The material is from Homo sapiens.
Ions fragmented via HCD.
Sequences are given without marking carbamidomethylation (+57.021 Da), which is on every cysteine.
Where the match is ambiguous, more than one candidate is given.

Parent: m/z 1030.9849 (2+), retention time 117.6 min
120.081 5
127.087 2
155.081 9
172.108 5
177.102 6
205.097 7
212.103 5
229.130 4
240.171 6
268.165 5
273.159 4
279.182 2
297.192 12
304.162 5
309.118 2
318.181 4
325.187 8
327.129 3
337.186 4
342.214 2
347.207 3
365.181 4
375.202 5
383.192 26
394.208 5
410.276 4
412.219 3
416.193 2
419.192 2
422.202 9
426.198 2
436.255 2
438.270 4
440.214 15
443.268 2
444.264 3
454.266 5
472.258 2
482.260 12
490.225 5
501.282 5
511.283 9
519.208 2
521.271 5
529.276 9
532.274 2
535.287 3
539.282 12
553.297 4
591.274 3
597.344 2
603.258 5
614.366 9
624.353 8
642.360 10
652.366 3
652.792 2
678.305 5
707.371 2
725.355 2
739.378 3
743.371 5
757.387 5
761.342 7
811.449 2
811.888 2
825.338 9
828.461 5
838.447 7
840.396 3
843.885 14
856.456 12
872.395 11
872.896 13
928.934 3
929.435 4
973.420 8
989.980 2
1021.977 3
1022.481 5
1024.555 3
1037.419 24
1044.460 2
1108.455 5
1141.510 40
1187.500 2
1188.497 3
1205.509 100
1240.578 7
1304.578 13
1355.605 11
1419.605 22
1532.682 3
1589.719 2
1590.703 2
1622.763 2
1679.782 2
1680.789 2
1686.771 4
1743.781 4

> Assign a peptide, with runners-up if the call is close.
GFIGPGIDVPAPDM[Oxidation]STGERE 99%

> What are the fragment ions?
1205.51 [y11], 1141.51 [y11-CH4SO], 383.19 [int PGID], 1037.42 [y9], 1419.61 [y13], 843.89 [y16++], 872.90 [y17++ M+1], 1304.58 [y12], 482.26 [int PGIDV], 856.46 [b9], 872.40 [y17++], 1355.61 [y13-CH4SO], 642.36 [b7], 614.37 [a7], 155.08 [int GP], 529.28 [b6], 825.34 [y7], 973.42 [y9-CH4SO], 325.19 [int IGPG], 624.35 [b7-H2O], 205.10 [b2], 838.45 [b9-H2O], 761.34 [y7-CH4SO], 1240.58 [y12-CH4SO], 177.10 [a2], 212.10 [int GPG], 268.17 [int IGP], 120.08 [Imm-F], 304.16 [y2], 490.23 [y4], 1108.46 [y10], 678.31 [y6], 757.39 [b8], 501.28 [a6], 375.20 [b4], 828.46 [a9], 1022.48 [prec-H2O++ M+1], 603.26 [y11++], 1686.77 [y16], 1743.78 [y17], 318.18 [b3], 929.44 [y18++ M+1], 739.38 [b8-H2O], 591.27 [y5], 1188.50 [y11-H2O M+1], 1021.98 [prec-H2O++], 1024.56 [b11], 1532.68 [y14], 928.93 [y18++], 347.21 [a4], 840.40 [y17-CH4SO++], 1622.76 [y16-CH4SO], 1680.79 [y17-CH4SO M+1], 1187.50 [y11-H2O], 1589.72 [y15], 127.09 [int GP-CO], 811.89 [y16-CH4SO++], 1044.46 [y10-CH4SO], 472.26 [b5], 1679.78 [y17-CH4SO], 652.79 [y12++]

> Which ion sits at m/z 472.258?
The signal at m/z 472.258 corresponds to b5, namely the first 5 residues (GFIGP), charge 1+.

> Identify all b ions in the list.
b2, b3, b4, b5, b6, b7, b8, b9 and b11.